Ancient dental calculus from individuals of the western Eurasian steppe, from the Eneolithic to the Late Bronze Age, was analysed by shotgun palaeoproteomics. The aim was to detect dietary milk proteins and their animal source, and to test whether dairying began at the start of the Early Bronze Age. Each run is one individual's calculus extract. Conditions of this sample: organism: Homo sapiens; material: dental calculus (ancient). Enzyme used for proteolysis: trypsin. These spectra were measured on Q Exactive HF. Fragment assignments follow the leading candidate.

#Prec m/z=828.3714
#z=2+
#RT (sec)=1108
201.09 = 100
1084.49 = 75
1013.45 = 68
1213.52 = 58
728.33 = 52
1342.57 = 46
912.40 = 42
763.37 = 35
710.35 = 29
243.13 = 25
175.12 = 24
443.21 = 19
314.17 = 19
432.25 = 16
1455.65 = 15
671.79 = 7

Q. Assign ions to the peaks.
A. 432.25 is y3, 710.35 is y5, 912.40 is y7, 1013.45 is y8, 1084.49 is y9, 1213.52 is y10, 1342.57 is y11, 671.79 is y11^2+, 1455.65 is y12, 728.33 is y12^2+, 201.09 is b2, 314.17 is b3, 443.21 is b4, 243.13 is int Q[Deamidated]I

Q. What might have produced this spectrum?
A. AQ[Deamidated]IEEATSDYDREK (95%)

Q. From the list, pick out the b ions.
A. b2, b3 and b4.